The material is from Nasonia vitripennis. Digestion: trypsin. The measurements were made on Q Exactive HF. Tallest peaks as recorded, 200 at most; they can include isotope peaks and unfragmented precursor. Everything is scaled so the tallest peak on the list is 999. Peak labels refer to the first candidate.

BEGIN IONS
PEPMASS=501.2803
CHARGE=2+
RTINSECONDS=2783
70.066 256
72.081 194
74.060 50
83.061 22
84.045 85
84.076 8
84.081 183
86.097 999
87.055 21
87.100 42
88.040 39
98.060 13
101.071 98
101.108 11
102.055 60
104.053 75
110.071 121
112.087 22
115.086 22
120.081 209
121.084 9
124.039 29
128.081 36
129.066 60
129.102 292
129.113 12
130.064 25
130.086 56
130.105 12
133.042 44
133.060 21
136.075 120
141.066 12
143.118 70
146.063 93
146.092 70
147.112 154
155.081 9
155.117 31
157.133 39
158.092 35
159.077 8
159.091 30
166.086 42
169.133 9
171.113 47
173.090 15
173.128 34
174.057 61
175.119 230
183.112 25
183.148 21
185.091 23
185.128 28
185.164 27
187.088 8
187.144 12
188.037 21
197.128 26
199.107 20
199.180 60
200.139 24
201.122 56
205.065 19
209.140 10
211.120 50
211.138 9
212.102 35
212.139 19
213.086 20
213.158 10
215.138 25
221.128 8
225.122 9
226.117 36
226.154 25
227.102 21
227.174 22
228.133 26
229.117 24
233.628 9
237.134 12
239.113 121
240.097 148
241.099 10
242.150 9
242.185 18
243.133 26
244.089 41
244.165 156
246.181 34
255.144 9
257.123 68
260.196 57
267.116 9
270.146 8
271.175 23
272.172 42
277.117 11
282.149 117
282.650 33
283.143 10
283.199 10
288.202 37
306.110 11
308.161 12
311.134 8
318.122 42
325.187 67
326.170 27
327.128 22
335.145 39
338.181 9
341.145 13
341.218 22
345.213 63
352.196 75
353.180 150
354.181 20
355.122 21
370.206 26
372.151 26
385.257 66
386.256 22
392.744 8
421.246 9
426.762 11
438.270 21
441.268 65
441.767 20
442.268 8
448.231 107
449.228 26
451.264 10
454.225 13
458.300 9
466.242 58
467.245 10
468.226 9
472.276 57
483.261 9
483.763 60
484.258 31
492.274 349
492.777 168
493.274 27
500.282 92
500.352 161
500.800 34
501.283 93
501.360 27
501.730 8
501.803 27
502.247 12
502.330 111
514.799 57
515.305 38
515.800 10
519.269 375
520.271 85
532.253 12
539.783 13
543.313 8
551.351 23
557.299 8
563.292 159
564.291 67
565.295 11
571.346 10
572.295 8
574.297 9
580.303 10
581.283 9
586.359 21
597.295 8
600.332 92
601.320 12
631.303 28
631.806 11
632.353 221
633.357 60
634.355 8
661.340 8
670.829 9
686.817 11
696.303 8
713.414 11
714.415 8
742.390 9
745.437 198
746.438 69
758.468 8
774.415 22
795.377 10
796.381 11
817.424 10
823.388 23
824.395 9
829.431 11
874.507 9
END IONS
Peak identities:
- y(1), 175.119
- y(2), 335.145
- y(3), 448.231
- y(4), 519.269
- y(5), 632.353
- y(6), 745.437
- b(2), 257.123
- b(3), 370.206
- y(1)-NH3, 158.092
- y(2)-NH3, 318.122
- b(2)-H2O, 239.113
- b(2)-NH3, 240.097
- b(3)-H2O, 352.196
- b(3)-NH3, 353.180
- a(1), 101.071
- parent-H2O^2+, 492.274
- parent^2+, 501.283
- int. IA-CO, 157.133
- int. IA, 185.128
- int. LI-CO, 199.180
- int. LI, 227.174
- int. QL, 242.150
- Imm-Q-NH3, 84.045
- Imm-L/I, 86.097
- Imm-R-NH3, 112.087
- Imm-R, 129.113
- Imm-C(cam), 133.042
- Imm-L/I isotope, 87.100
- b(2)-NH3 isotope, 241.099
- b(3)-NH3 isotope, 354.181
- parent-H2O^2+ isotope, 492.777
- parent-H2O^2+ 2nd isotope, 493.274
- y(4) isotope, 520.271
- y(5) isotope, 633.357
- y(5) 2nd isotope, 634.355
- y(6) isotope, 746.438
Assignment: QQLIALC(cam)R
Estimated probability: 99%
Mass error: -2.7 ppm
Intensity explained: 41%
Backbone bonds with an ion: 6 of 7
Precursor neutral mass: 1000.546 Da
Order taken from the database: none
Probable second peptide in the scan: TLHVEADGLPQYR (3+, m/z 500.26): b(2) 215.138, y(2) 338.181, b(4) 451.264, y(3) 466.242, y(4) 563.292, b(5) 580.303, b(8) 823.388